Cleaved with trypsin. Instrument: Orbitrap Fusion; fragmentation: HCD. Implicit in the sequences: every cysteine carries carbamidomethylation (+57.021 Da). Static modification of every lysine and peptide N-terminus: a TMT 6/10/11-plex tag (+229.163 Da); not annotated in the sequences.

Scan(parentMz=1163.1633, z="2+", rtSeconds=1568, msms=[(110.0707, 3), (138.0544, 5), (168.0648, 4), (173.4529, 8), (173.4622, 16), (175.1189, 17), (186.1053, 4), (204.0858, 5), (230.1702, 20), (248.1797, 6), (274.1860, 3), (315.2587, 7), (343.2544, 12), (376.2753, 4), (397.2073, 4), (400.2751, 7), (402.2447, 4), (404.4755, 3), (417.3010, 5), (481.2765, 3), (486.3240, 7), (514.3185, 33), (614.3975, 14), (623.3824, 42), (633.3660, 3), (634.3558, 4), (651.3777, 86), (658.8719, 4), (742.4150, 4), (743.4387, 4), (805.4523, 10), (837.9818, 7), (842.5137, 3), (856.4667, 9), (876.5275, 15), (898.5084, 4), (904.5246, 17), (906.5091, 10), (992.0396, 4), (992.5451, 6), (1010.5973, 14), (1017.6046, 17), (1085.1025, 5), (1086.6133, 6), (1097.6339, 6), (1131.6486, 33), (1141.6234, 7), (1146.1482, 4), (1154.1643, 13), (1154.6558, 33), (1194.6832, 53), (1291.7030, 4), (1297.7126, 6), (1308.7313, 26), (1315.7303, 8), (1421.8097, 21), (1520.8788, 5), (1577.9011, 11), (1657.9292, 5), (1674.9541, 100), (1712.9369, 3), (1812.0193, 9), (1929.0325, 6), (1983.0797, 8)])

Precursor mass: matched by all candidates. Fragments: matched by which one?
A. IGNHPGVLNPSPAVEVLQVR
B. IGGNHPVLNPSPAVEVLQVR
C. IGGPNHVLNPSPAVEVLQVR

The answer is IGNHPGVLNPSPAVEVLQVR, option A. Matching the b and y ions to the spectrum gives 30 for A, 23 for B and 24 for C.

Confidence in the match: almost certain, 99%
Peaks accounted for: 110.0707 is imm(H), 175.1189 is y1, 230.1702 is tag ion, 274.1860 is y2, 315.2587 is a1, 343.2544 is b1, 397.2073 is internal PAVE, 400.2751 is b2, 402.2447 is y3, 481.2765 is internal PGVLN, 486.3240 is a3, 514.3185 is b3, 614.3975 is y5, 623.3824 is a4, 633.3660 is b4-H2O, 634.3558 is b4-NH3, 651.3777 is b4, 742.4150 is b13++, 743.4387 is y6, 805.4523 is b6, 837.9818 is y16++, 842.5137 is y7, 856.4667 is b15++, 876.5275 is a7, 904.5246 is b7, 906.5091 is y17++, 992.0396 is y19++, 992.5451 is y19++ isotope, 1010.5973 is y9, 1017.6046 is b8, 1097.6339 is y10, 1131.6486 is b9, 1154.1643 is precursor-H2O++, 1154.6558 is precursor-NH3++, 1194.6832 is y11, 1291.7030 is y12-NH3, 1297.7126 is b11-H2O, 1308.7313 is y12, 1315.7303 is b11, 1421.8097 is y13, 1520.8788 is y14, 1577.9011 is y15, 1657.9292 is y16-NH3, 1674.9541 is y16, 1812.0193 is y17, 1983.0797 is y19